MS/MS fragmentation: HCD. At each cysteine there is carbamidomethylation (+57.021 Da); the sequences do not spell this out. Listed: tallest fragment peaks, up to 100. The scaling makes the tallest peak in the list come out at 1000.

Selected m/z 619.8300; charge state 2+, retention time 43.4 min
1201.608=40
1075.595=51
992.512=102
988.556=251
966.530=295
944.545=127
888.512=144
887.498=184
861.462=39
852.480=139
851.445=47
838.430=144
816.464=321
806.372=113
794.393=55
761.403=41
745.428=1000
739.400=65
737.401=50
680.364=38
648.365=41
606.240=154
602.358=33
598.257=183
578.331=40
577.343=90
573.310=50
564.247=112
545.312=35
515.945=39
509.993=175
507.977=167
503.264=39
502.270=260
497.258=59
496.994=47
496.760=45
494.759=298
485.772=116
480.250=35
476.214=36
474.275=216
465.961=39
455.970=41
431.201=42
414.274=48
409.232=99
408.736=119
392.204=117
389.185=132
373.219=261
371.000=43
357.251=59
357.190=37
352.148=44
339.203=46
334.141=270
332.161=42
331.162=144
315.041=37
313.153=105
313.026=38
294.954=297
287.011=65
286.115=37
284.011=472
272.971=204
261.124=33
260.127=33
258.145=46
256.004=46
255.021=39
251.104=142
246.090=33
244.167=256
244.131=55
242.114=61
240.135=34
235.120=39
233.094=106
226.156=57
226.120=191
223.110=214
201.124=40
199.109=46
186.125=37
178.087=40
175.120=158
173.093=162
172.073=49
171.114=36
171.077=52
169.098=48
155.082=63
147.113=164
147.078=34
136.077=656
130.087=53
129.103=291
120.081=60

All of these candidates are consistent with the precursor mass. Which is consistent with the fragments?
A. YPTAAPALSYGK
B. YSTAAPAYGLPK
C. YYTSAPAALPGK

Select B (YSTAAPAYGLPK). The b and y ion matches total 3 for A, 15 for B and 3 for C.

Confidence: 0.99
Fragment matches: 147.113 is y1, 244.167 is y2, 357.251 is y3, 414.274 is y4, 577.343 is y5, 648.365 is y6, 745.428 is y7, 373.219 is y7++, 816.464 is y8, 408.736 is y8++, 887.498 is y9, 988.556 is y10, 1075.595 is y11, 251.104 is b2, 352.148 is b3, 129.103 is y1-H2O, 130.087 is y1-NH3, 226.156 is y2-H2O, 485.772 is y10-H2O++, 233.094 is b2-H2O, 334.141 is b3-H2O, 476.214 is b5-H2O, 223.110 is a2, 226.120 is internal-TAA-H2O, 240.135 is internal-AAP, 242.114 is internal-STA-H2O, 244.131 is internal-TAA, 260.127 is internal-STA, 331.162 is internal-STAA, 332.161 is internal-PAY, 389.185 is internal-PAYG, 502.270 is internal-PAYGL, 136.077 is imm(Y)